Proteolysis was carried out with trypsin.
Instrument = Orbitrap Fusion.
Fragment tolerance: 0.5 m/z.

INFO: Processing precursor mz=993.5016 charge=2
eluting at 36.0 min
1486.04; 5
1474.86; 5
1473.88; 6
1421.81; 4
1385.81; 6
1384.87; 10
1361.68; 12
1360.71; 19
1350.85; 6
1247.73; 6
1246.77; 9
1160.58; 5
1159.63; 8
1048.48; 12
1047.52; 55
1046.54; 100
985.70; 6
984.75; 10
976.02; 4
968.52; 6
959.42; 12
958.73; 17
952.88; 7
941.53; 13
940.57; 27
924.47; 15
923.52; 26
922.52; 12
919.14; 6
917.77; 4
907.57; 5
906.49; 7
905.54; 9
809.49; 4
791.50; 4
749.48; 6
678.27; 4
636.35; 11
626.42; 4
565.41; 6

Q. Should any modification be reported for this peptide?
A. Yes. To report: carbamidomethylation on C15.

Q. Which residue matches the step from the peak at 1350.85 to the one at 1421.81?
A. Difference 70.96, in line with alanine (A) (residue mass 71.04).

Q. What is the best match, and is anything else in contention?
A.
- GDLNLINSIPEALAC[+57.0215]TER (99%)

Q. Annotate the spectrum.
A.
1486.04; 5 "unassigned"
1474.86; 5 "y13+i"
1473.88; 6 "y13"
1421.81; 4 "b14"
1385.81; 6 "unassigned"
1384.87; 10 "unassigned"
1361.68; 12 "y12+i"
1360.71; 19 "y12"
1350.85; 6 "b13"
1247.73; 6 "y11+i"
1246.77; 9 "y11"
1160.58; 5 "y10+i"
1159.63; 8 "y10"
1048.48; 12 "unassigned"
1047.52; 55 "y9+i"
1046.54; 100 "y9"
985.70; 6 "unassigned"
984.75; 10 "precursor-18^2"
976.02; 4 "unassigned"
968.52; 6 "unassigned"
959.42; 12 "unassigned"
958.73; 17 "unassigned"
952.88; 7 "unassigned"
941.53; 13 "b9+i"
940.57; 27 "b9"
924.47; 15 "b9-17+i"
923.52; 26 "b9-17"
922.52; 12 "b9-18"
919.14; 6 "unassigned"
917.77; 4 "unassigned"
907.57; 5 "unassigned"
906.49; 7 "unassigned"
905.54; 9 "unassigned"
809.49; 4 "b8-18"
791.50; 4 "unassigned"
749.48; 6 "y6"
678.27; 4 "unassigned"
636.35; 11 "y5"
626.42; 4 "b6"
565.41; 6 "y4"

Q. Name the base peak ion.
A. m/z 1046.54 is y9: the last 9 residues (PEALACTER), charge 1+.

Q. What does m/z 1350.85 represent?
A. That's b13 at m/z 1350.85, in other words the first 13 residues (GDLNLINSIPEAL), charge 1+.

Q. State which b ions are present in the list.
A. b6, b9, b13 and b14.